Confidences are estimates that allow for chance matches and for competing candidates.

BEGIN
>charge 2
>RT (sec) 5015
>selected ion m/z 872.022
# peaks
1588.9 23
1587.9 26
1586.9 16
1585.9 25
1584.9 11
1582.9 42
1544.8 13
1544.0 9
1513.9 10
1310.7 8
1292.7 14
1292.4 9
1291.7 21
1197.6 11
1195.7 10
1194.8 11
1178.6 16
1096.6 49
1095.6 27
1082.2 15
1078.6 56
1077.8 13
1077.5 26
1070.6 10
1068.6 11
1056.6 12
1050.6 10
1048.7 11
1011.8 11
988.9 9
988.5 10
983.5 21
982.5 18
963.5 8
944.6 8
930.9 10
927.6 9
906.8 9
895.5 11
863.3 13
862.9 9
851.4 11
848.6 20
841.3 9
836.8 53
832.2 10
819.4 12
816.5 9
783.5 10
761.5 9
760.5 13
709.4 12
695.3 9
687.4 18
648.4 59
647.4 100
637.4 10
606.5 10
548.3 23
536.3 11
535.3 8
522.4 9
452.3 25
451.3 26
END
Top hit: [TMTpro]-QDFSISIPVK[TMTpro] at M+1
ID confidence: 75%
Fragment matches: 451.3 y1 | 647.4 y3 | 760.5 y4 | 1194.8 y8 | 548.3 b2 | 695.3 b3 | 895.5 b5 | 982.5 b6 | 1095.6 b7 | 1291.7 b9 | 1077.5 b7-H2O | 1078.6 b7-NH3 | 1195.7 y8 M+1

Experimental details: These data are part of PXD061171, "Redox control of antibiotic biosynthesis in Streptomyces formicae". The sample was prepared from Streptomyces formicae. The sample: material: whole-cell biomass; medium: SFM agar; time: 5 days growth. The digest was prepared with trypsin. Instrument: Orbitrap Eclipse; fragmentation: CID. MS2 resolution: low (0.5 m/z tolerance).